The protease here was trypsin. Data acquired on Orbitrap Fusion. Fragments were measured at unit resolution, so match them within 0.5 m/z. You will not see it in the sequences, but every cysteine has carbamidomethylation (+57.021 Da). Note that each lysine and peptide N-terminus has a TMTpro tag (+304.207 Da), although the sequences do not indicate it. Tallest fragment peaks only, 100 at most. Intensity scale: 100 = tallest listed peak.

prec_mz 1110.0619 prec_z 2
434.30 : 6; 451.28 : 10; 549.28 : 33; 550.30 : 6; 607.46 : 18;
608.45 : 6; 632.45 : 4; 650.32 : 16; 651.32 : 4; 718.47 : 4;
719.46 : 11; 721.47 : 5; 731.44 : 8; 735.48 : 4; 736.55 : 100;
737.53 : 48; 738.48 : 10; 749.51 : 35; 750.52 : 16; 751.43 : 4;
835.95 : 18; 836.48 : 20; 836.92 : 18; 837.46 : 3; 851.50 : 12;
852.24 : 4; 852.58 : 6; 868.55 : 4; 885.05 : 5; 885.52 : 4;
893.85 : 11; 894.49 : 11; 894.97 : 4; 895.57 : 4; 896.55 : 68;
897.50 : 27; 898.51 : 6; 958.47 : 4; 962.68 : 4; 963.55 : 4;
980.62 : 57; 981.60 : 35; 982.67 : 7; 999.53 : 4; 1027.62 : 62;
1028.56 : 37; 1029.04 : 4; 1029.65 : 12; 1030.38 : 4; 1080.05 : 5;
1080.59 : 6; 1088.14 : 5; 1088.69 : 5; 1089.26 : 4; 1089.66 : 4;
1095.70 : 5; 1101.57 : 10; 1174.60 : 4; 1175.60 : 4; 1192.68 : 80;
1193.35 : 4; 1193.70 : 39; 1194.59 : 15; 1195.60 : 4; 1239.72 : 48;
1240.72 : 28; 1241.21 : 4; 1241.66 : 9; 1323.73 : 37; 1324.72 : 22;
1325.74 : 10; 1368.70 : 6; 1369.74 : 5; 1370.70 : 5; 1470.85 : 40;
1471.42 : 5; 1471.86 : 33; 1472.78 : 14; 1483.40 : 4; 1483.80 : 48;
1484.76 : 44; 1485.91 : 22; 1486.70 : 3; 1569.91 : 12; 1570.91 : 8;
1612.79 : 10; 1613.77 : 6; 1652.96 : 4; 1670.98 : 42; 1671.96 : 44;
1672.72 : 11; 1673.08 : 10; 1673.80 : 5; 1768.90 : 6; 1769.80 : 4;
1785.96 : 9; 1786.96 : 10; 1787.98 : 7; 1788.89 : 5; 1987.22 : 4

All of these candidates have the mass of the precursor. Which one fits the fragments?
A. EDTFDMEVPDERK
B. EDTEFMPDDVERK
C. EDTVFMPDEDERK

The answer is EDTVFMPDEDERK, option C. Ion matches (b and y): 17 for A, 15 for B and 27 for C.

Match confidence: 0.99
Fragment ions: 434.30 b1; 451.28 y1; 549.28 b2; 550.30 b2 M+1; 607.46 y2; 608.45 y2 M+1; 632.45 b3-H2O; 650.32 b3; 651.32 b3 M+1; 718.47 y3-H2O; 719.46 y3-NH3; 721.47 a4; 731.44 b4-H2O; 736.55 y3; 737.53 y3 M+1; 749.51 b4; 750.52 b4 M+1; 835.95 y11++; 851.50 y4; 868.55 a5; 893.85 y12++; 896.55 b5; 897.50 b5 M+1; 962.68 y5-H2O; 980.62 y5; 981.60 y5 M+1; 1027.62 b6; 1028.56 b6 M+1; 1095.70 y6; 1174.60 y7-H2O; 1175.60 y7-NH3; 1192.68 y7; 1239.72 b8; 1240.72 b8 M+1; 1323.73 y8; 1324.72 y8 M+1; 1368.70 b9; 1369.74 b9 M+1; 1470.85 y9; 1483.80 b10; 1484.76 b10 M+1; 1569.91 y10; 1570.91 y10 M+1; 1612.79 b11; 1613.77 b11 M+1; 1652.96 y11-H2O; 1670.98 y11; 1671.96 y11 M+1; 1785.96 y12; 1786.96 y12 M+1